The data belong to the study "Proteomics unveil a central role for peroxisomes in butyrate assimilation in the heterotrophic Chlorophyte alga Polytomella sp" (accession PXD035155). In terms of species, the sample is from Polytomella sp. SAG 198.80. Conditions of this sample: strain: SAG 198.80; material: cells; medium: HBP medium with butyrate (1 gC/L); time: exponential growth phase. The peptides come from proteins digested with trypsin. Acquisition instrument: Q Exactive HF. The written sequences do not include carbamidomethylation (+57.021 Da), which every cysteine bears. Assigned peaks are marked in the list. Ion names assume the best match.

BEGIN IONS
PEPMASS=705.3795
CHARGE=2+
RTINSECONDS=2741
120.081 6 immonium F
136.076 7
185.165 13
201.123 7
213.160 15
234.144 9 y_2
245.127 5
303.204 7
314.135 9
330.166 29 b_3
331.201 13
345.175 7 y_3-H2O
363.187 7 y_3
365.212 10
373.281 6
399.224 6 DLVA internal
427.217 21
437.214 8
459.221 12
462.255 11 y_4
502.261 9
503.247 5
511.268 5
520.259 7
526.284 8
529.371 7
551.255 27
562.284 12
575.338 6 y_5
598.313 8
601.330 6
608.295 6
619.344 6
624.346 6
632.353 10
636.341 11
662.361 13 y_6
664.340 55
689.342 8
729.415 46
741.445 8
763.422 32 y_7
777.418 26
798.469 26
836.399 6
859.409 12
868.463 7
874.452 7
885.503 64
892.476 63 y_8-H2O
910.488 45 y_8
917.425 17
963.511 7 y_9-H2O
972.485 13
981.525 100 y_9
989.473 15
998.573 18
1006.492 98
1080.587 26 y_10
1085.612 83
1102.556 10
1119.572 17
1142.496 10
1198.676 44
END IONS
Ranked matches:
1) TDLVAFTSLVESK - confident
Modifications: none
Calculated mass: 1408.7450 Da
Share of listed intensity explained: 30%
Bonds covered: 9 of 12
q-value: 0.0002
Protein: Mitochondrial outer membrane transport complex Sam37/metaxin N-terminal domain-containing protein (PPAR00522_LOCUS10786, A0A7S0YDQ1)
Protein positions: 94-106
Measured neutral mass: 1408.744 Da
Order not shown by the fragments: T1-L3, S12-K13